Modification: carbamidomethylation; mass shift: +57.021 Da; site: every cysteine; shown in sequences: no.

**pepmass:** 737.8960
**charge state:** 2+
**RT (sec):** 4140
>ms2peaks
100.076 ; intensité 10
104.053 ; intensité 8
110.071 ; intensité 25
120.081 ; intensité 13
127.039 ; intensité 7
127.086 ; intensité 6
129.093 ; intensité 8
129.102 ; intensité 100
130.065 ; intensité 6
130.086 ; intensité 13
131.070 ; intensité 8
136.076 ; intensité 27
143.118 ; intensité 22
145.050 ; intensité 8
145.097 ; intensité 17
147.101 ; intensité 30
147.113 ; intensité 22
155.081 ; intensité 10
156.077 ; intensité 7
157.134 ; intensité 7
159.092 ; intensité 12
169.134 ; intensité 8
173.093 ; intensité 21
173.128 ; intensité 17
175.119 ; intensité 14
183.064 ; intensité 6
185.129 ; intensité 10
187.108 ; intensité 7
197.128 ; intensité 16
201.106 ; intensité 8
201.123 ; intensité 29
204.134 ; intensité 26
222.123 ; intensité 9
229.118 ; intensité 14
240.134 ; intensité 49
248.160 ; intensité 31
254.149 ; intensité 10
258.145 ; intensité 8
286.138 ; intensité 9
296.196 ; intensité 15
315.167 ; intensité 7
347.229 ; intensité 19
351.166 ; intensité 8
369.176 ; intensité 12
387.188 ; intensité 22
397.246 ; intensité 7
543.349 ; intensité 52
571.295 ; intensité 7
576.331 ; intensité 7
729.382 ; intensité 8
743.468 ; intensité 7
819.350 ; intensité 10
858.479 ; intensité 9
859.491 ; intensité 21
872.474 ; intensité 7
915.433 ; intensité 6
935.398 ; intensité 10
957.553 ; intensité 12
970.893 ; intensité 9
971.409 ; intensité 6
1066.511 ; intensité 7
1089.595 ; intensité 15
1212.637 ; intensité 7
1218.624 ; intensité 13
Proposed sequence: EKEMVDSIPVVTK
Reliability: confident, 99%
Modifications: none
Elemental formula: C64H111N15O22S
Monoisotopic mass: 1473.7749 Da
Error: +1.7 ppm
Bonds covered: 9 of 12
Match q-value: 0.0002
Source protein: Importin subunit alpha (CHLRE_02g094350v5, A0A2K3E1G3)
Location: 428-440
Ions assigned:
| m/z | ion |
|---|---|
| 129.102 | y(1)-H2O |
| 543.349 | y(5) |
| 240.134 | b(2)-H2O |
| 248.160 | y(2) |
| 147.113 | y(1) |
| 387.188 | b(3) |
| 347.229 | y(3) |
| 296.196 | PVV internal |
| 130.086 | y(1)-NH3 |
| 369.176 | b(3)-H2O |
| 957.553 | y(9) |
| 819.350 | b(7) |
| 258.145 | b(2) |
| 104.053 | imm(M) |
| 729.382 | prec-NH3++ |
| 397.246 | SIPV internal |
| 743.468 | y(7) |

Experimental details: Organism of origin: Chlamydomonas reinhardtii. Experimental condition: strain: 21gr (CC-1690, mt+); genotype: wild type; material: cilia. Protease: trypsin. Instrument: Q Exactive HF, HCD.